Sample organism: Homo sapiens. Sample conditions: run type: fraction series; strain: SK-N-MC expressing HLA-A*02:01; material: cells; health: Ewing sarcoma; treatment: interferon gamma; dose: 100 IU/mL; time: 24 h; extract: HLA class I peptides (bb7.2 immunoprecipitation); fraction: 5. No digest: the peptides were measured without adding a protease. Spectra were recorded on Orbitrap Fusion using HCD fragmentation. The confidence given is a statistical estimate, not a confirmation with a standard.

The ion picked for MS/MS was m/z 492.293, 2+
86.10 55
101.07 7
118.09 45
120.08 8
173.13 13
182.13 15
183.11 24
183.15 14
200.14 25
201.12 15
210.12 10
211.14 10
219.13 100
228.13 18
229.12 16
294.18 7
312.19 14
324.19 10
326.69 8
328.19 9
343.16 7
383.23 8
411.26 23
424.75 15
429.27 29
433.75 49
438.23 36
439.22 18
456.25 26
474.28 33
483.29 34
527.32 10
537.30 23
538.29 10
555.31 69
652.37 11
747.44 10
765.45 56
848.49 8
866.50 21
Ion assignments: y_1 +V (118.09), y_2 +T (219.13), y_4 +PL (429.27), b_2 +QV (228.13), b_4 +LD (456.25), b_5 +V (555.31), b_6 +P (652.37), b_7 +L (765.45), b_8 +T (866.50), y_2-H2O (201.12), y_4-H2O (411.26), b_2-H2O (210.12), b_3-NH3 (324.19), b_4-H2O (438.23), b_4-NH3 (439.22), b_5-H2O (537.30), b_5-NH3 (538.29), b_7-H2O (747.44), b_8-H2O (848.49), a_1 (101.07), a_2 (200.14), a_5 (527.32), p-H2O 2+ (483.29), int PL-CO (183.15), int PL (211.14), int LD (229.12), int PLT-H2O (294.18), int PLT (312.19), int VLD (328.19), Imm-L/I (86.10)
Best match: QVLDVPLTV
Match probability: 0.99
Other contenders: none
Mods: none; Molecular formula: C45H78N10O14; Bonds covered: 6 of 8; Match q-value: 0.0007